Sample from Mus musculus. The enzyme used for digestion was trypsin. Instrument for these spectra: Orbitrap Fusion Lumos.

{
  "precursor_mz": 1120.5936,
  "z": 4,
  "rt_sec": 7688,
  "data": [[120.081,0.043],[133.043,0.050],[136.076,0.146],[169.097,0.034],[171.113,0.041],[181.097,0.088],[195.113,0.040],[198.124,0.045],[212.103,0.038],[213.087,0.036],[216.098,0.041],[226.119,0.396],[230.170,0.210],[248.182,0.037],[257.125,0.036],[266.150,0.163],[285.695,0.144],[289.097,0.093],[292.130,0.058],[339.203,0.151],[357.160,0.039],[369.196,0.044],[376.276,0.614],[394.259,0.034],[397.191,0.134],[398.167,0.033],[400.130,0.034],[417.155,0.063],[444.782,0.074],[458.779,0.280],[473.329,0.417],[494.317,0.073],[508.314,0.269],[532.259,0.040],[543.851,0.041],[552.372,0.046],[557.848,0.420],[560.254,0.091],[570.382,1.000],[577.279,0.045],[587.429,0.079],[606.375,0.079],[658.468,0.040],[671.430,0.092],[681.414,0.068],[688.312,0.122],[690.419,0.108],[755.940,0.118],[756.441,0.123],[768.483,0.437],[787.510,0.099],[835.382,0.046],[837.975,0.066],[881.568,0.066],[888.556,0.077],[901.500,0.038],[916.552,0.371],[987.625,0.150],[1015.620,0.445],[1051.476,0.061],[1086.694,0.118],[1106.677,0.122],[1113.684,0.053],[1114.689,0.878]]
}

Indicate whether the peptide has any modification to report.
Yes, the peptide carries a TMT 6/10/11-plex tag on the N-terminus, a TMT 6/10/11-plex tag on K1, carbamidomethylation on C18 and a TMT 6/10/11-plex tag on K33.

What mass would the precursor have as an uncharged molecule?
The calculation (m/z − 1.00728) × 4 returns 4478.345 Da.

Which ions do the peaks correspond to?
{"y1 +K(tmt)": 376.276, "y2 +P": 473.329, "y3 +P": 570.382, "y3^2+": 285.695, "y4 +T": 671.430, "y5 +P": 768.483, "y6 +L": 881.568, "y8 +PQ": 1106.677, "b1 +(tmt)-K(tmt)": 587.429, "b2 +A": 658.468, "b3 +E": 787.510, "b3^2+": 394.259, "b4 +E": 916.552, "b4^2+": 458.779, "b5 +V": 1015.620, "b5^2+": 508.314, "b6 +V": 1114.689, "b6^2+": 557.848, "b7^2+ +P": 606.375, "b9^2+ +PA": 690.419, "b10^2+ +M": 755.940, "b12^2+ +YQ": 901.500, "y3-H2O": 552.372, "b9-H2O^2+": 681.414, "a4": 888.556, "a5": 987.625, "a6": 1086.694, "int. PA": 169.097, "int. GL": 171.113, "int. PP": 195.113, "int. PQ-CO": 198.124, "int. SQ": 216.098, "int. PQ": 226.119, "int. QQ": 257.125, "int. PPA": 266.150, "int. C(cam)Q": 289.097, "int. YQ": 292.130, "int. PQL": 339.203, "int. MPQ": 357.160, "int. PPAM": 397.191, "int. C(cam)QQ": 417.155, "int. PPAMY": 560.254, "int. PPAMYQ": 688.312, "F immonium": 120.081, "C(cam) immonium": 133.043, "Y immonium": 136.076, "whole tag": 230.170, "b10^2+ 13C": 756.441}

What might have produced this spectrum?
(tmt)-K(tmt)AEEVVPPAMYQFSQYVC(cam)QQTGLEMPQLPTPPK(tmt) (confidence 99%)

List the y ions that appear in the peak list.
y1, y2, y3, y4, y5, y6 and y8.

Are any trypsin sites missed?
Missed after K1; count 1.

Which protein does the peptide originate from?
MICOS complex subunit MIC13 (Micos13, Q8R404), residues 43 to 75.

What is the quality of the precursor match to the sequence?
Theoretical m/z 1120.5897; mass error +3.5 ppm.